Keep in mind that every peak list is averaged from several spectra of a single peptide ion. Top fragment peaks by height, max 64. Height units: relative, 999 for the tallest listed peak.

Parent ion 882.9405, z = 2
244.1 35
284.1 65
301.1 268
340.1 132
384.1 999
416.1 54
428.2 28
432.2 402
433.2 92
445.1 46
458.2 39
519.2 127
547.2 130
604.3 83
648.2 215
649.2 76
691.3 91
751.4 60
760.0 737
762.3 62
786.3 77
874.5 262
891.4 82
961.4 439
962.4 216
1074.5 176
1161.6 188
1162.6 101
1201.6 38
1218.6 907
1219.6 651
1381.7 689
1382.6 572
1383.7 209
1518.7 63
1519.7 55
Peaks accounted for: 432.2 [y3], 648.2 [y5], 961.4 [y8], 1074.5 [y9], 1161.6 [y10], 1218.6 [y11], 1381.7 [y12], 1518.7 [y13], 760.0 [y13++], 384.1 [b3], 547.2 [b4], 604.3 [b5], 691.3 [b6], 891.4 [b8], 1201.6 [y11-NH3], 786.3 [b7-H2O], 519.2 [a4], 433.2 [y3 13C], 649.2 [y5 13C], 962.4 [y8 13C], 1162.6 [y10 13C], 1219.6 [y11 13C], 1382.6 [y12 13C], 1519.7 [y13 13C]
Leading candidate: VFHYGSISLISEPC(cam)R
Reliability: very high
Modifications: carbamidomethylation on C14
Elemental formula: C79H121N21O23S
Intensity explained: 85%
Order taken from the database: V1-F2, S11-E12, P13-R15

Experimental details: Sample from Zea mays. Fragment ions were generated by HCD. MS2 resolution: low (0.5 m/z tolerance).